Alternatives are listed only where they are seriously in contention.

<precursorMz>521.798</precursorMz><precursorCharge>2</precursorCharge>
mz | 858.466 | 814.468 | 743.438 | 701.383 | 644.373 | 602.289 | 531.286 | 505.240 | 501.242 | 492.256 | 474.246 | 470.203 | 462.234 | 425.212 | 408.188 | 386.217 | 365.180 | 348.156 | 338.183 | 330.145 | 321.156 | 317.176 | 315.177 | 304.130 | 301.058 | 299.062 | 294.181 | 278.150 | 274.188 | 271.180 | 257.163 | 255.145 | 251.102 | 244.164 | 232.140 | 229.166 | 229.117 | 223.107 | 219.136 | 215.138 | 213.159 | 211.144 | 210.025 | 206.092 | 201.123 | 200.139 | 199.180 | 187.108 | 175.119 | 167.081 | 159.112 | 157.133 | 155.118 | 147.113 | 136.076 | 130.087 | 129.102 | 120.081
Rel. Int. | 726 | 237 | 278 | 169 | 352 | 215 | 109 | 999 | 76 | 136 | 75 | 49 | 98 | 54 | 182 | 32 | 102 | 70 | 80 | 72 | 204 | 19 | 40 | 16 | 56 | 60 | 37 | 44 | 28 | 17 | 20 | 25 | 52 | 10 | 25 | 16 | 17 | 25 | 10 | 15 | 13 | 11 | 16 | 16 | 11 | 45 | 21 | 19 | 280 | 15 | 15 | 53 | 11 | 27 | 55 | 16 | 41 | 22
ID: ALDVLQEVR, probability 99%
Modified residues: none
Theoretical neutral mass: 1041.5819 Da
Cleavages seen: 6 of 8
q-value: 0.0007
Protein: TIP41-like protein (CHLRE_17g734150v5, A0A2K3CR83)
Location: 342-350
Protein's organism: Chlamydomonas reinhardtii
Measured neutral mass: 1041.581 Da
Residues the ladder does not order: A1-L2, Q6-E7
Explained peaks: y1 175.119, y2 274.188, y4 531.286, y5 644.373, y6 743.438, y7 858.466, y2-NH3 257.163, a2 157.133

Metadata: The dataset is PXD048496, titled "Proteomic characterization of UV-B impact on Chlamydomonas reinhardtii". Material from Chlamydomonas reinhardtii was analysed. Experimental condition: material: cells, membrane-enriched pellet; treatment: control (UV-B blocked); time: 16 h; medium: High Salt Medium. Cleaved with trypsin. MS/MS acquired on Q Exactive HF.